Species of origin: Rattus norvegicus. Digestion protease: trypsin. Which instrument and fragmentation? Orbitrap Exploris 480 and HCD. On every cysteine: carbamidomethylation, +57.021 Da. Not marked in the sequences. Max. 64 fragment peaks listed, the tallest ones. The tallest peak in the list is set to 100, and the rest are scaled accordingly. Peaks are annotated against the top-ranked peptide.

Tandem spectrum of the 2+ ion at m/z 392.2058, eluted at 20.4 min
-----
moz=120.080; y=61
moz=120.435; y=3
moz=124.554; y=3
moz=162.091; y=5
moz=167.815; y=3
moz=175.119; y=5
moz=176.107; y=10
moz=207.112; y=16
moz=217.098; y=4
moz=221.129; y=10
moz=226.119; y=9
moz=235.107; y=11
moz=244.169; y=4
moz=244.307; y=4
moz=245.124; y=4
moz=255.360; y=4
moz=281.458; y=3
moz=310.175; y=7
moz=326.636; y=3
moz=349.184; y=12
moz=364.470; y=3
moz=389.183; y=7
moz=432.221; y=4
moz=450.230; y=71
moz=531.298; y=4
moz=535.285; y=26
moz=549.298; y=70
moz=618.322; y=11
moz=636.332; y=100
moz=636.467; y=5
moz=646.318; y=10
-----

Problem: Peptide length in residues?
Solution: The peptide is 7 residues long.

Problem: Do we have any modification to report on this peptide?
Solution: No reportable modification.

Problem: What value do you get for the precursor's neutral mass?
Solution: 782.397 Da. Working: subtract the proton mass 1.00728 from the m/z, then multiply by 2.

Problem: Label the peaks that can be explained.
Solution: y1 at 175.119; y3 at 349.184; y4 at 450.230; y5 at 549.298; y6 at 636.332; b2 at 235.107; y2-NH3 at 245.124; y4-H2O at 432.221; y6-H2O at 618.322; b2-H2O at 217.098; a2 at 207.112; Imm-F at 120.080

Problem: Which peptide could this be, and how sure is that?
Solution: FSVTSSR
Probability: 90%

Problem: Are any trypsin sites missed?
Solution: No site was missed.

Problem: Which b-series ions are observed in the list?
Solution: b2.

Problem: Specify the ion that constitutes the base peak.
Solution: m/z 636.332 represents y6, namely the last 6 residues (SVTSSR), charge 1+.